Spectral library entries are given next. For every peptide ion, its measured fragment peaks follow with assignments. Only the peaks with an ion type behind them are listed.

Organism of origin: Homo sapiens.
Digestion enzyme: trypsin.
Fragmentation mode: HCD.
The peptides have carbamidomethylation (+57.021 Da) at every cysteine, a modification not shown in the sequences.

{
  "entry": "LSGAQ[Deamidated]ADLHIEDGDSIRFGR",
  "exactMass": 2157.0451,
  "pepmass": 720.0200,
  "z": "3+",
  "mz": [110.0717, 120.0812, 173.1282, 175.1189, 201.1234, 240.1331, 258.1444, 301.1872, 329.1815, 368.2177, 454.2390, 701.3482, 714.0223, 757.8889, 815.3980, 850.9235, 906.4450, 906.9269, 915.4525, 979.4724, 1022.4952],
  "h": [1640, 1923, 6666, 4965, 9999, 4548, 1817, 1694, 1933, 1910, 4670, 2281, 1868, 2082, 2265, 5235, 2328, 1581, 2207, 4592, 2530],
  "assignment": ["immonium H", "immonium F", "a2", "y1", "b2", "b3-18", "b3", "a4", "b4", "y6(2+)", "y8(2+)", "y12(2+)", "p-18(3+)", "y13(2+)", "y14(2+)", "y15(2+)", "y16-18(2+)", "y16-17(2+)", "y16(2+)", "y18(2+)", "y9"]
}
Estimated probability: 99%

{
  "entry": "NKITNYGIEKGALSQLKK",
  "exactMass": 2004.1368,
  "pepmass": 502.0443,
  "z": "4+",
  "mz": [129.1031, 130.0870, 136.0765, 147.1136, 226.1201, 243.1460, 257.1980, 275.2104, 329.1846, 356.2315, 388.2951, 486.8179, 542.3346, 551.3378, 553.3177, 554.2997, 571.3235, 603.3873, 636.3924, 716.4633, 717.9272, 825.4678, 826.5099, 844.5258, 972.6342],
  "h": [9999, 1621, 6669, 2467, 1354, 931, 390, 1584, 933, 1191, 1260, 770, 900, 953, 675, 1101, 1005, 1371, 2130, 956, 724, 636, 735, 2788, 518],
  "assignment": ["y1-18", "y1-17", "immonium Y", "y1", "b2-17", "b2", "y2-18", "y2", "internal ITN", "b3", "y3", "y9(2+)", "y10-18(2+)", "y10(2+)", "b5-18", "b5-17", "b5", "y5", "y12(2+)", "y6", "y13(2+)", "y15(2+)", "y8-18", "y8", "y9"]
}
Estimated probability: 99%

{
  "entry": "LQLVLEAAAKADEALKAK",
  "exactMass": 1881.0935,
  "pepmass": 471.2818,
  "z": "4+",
  "mz": [129.1030, 143.0825, 147.1132, 185.1658, 200.1395, 201.0888, 213.1607, 215.1406, 218.1506, 225.1247, 242.1512, 243.1350, 271.1769, 272.1245, 314.1730, 326.2465, 346.2459, 355.2356, 385.2094, 396.2332, 437.2778, 454.3051, 459.3320, 476.9426, 487.2886, 522.8075, 530.3691, 558.3279, 593.8460, 649.3611, 658.3668, 714.9099, 764.4453, 774.4368, 845.4783, 973.5742],
  "h": [3579, 270, 313, 6948, 1005, 243, 4592, 951, 1597, 1971, 6093, 1634, 310, 269, 358, 231, 1006, 2217, 315, 300, 558, 940, 975, 1107, 1383, 992, 552, 3042, 6913, 1709, 6908, 9999, 2085, 981, 2269, 1306],
  "assignment": ["y1-18", "internal AA", "y1", "internal LV-28", "y2-18", "internal EA", "internal LV", "internal LE-28", "y2", "b2-17", "b2", "internal LE", "internal AAK", "internal EAA", "internal LEA", "internal LVL", "y3", "b3", "internal LEAA", "y12(3+)", "b4-17", "b4", "y4", "y14(3+)", "y9(2+)", "y10(2+)", "y5", "y11(2+)", "y12(2+)", "y13-18(2+)", "y13(2+)", "y14(2+)", "y15(2+)", "y7", "y8", "y9"]
}
Estimated probability: 99%